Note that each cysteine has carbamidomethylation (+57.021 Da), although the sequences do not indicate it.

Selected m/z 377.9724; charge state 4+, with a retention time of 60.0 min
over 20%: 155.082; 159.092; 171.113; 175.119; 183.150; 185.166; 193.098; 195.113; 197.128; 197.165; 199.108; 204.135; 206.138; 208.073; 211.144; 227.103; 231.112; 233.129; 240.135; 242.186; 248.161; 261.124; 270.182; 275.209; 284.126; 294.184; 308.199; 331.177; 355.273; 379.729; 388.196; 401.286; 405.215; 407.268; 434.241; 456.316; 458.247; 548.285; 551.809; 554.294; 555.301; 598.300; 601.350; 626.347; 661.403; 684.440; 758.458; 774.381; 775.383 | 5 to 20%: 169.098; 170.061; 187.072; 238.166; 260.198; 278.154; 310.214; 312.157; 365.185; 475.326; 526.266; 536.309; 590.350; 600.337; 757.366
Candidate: PPIVSEKPADSLKK
ID confidence: high, 85%
PTMs: none; Calculated monoisotopic mass: 1507.8610 Da; Precursor error: -0.3 ppm; Matched intensity: 13%; Bonds covered: 7 of 13; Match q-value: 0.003; Taxon: Bombyx mori; Neutral mass: 1507.860 Da; Order taken from the database: S5-K7, P8-A9, S11-L12
Fragment annotation: 379.73 [y7++], 308.20 [b3+], 407.27 [b4+], 601.35 [y11++], 275.21 [y2+], 195.11 [b2+], 551.81 [y10++], 590.35 [y5+], 475.33 [y4+], 238.17 [y4++]

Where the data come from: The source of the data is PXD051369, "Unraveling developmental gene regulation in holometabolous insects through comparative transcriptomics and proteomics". The sample analysed here came from Bombyx mori. Recorded for this sample: material: whole animal; time: pupa, day 3 post-pupation; stage: pupa. Digestion protease: trypsin. Fragmentation was carried out by HCD, with Orbitrap Exploris 480 as the instrument.